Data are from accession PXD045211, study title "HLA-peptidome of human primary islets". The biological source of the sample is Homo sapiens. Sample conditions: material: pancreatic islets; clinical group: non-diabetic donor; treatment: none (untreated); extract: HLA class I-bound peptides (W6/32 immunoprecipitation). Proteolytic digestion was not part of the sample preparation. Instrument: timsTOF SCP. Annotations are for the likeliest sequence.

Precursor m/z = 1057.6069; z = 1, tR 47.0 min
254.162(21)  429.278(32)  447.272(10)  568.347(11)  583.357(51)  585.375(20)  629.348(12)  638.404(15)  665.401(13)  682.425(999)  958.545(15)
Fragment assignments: y(4) = 429.278, y(5) = 585.375, y(6) = 682.425, b(5) = 629.348, y(5)-NH3 = 568.347, y(6)-NH3 = 665.401, int PR = 254.162
Candidate peptides:
1) FLDPRPLTV (probable, 90%)
Modifications: none
Theoretical neutral mass: 1056.5968 Da
Error: +2.7 ppm
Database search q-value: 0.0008
From protein: Cytochrome P450 1B1 (CYP1B1, Q16678)
Species: Homo sapiens
Order not fixed by the main ion series: F1-D3, P6-V9